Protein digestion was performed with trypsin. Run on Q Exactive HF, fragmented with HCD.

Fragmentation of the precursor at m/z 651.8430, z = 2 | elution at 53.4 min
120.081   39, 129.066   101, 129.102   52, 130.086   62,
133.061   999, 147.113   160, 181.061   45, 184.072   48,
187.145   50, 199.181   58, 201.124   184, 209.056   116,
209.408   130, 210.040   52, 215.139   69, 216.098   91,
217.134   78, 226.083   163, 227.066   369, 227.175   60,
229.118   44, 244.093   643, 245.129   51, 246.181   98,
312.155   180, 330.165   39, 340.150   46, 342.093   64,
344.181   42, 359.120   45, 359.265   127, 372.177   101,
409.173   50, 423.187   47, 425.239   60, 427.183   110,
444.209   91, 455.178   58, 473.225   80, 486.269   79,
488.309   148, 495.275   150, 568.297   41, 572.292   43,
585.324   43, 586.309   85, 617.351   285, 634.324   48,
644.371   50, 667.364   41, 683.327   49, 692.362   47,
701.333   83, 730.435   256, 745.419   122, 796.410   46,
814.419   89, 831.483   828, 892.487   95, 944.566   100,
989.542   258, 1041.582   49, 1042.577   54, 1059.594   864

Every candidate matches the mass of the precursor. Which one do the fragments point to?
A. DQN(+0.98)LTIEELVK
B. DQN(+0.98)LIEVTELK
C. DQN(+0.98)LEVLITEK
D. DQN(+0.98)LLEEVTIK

Option A.

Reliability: 0.99
Peak assignments: 1059.594: y9 | 831.483: y7 | 244.093: b2 | 227.066: b2-NH3 | 617.351: y5 | 730.435: y6 | 201.124: int(N(+0.98)L-CO) | 312.155: int(N(+0.98)LT-H2O) | 226.083: b2-H2O | 147.113: y1 | 488.309: y4 | 359.265: y3 | 372.177: int(IEE) | 944.566: y8 | 246.181: y2 | 216.098: a2 | 473.225: int(TIEE) | 215.139: int(LT) | 342.093: b3-NH3 | 130.086: y1-NH3 | 455.178: b4-NH3 | 1042.577: y9-NH3 | 129.102: y1-H2O | 187.145: int(LT-CO) | 1041.582: y9-H2O | 359.120: b3 | 229.118: int(N(+0.98)L) | 585.324: y10-H2O^2 | 344.181: int(TIE) | 330.165: int(N(+0.98)LT)